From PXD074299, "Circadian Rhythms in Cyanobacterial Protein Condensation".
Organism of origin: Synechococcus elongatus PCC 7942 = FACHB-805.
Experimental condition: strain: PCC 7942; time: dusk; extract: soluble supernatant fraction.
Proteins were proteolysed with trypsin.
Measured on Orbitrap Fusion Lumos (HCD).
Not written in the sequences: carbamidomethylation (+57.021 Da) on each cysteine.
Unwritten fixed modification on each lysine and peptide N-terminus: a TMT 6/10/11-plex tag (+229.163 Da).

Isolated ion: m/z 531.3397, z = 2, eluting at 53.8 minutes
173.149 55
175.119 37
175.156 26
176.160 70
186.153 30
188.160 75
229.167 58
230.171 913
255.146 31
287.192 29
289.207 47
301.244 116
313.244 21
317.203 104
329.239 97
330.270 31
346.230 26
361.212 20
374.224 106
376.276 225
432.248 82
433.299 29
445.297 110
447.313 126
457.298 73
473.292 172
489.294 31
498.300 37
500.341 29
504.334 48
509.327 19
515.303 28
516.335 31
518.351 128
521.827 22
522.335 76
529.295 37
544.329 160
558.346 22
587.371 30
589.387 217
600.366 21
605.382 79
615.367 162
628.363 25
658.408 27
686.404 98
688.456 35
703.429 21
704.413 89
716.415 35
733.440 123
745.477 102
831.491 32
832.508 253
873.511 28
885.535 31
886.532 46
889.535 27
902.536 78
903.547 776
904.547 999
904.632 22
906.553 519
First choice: SGVAAAK
Estimated confidence: very high, 99%
Mods: only the fixed ones
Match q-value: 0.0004
Precursor neutral mass: 1060.665 Da
Order not shown by the fragments: none
Identified fragments:
173.149 55 none
175.119 37 none
175.156 26 none
176.160 70 none
186.153 30 none
188.160 75 none
229.167 58 none
230.171 913 cleaved tag
255.146 31 none
287.192 29 none
289.207 47 a1
301.244 116 none
313.244 21 none
317.203 104 b1
329.239 97 none
330.270 31 none
346.230 26 a2
361.212 20 none
374.224 106 b2
376.276 225 y1
432.248 82 none
433.299 29 none
445.297 110 a3
447.313 126 y2
457.298 73 none
473.292 172 b3
489.294 31 none
498.300 37 none
500.341 29 y3-H2O
504.334 48 none
509.327 19 none
515.303 28 none
516.335 31 a4
518.351 128 y3
521.827 22 none
522.335 76 parent-H2O++
529.295 37 none
544.329 160 b4
558.346 22 none
587.371 30 a5
589.387 217 y4
600.366 21 none
605.382 79 none
615.367 162 b5
628.363 25 none
658.408 27 a6
686.404 98 b6
688.456 35 y5
703.429 21 none
704.413 89 none
716.415 35 none
733.440 123 none
745.477 102 y6
831.491 32 none
832.508 253 none
873.511 28 none
885.535 31 none
886.532 46 none
889.535 27 none
902.536 78 none
903.547 776 none
904.547 999 none
904.632 22 none
906.553 519 none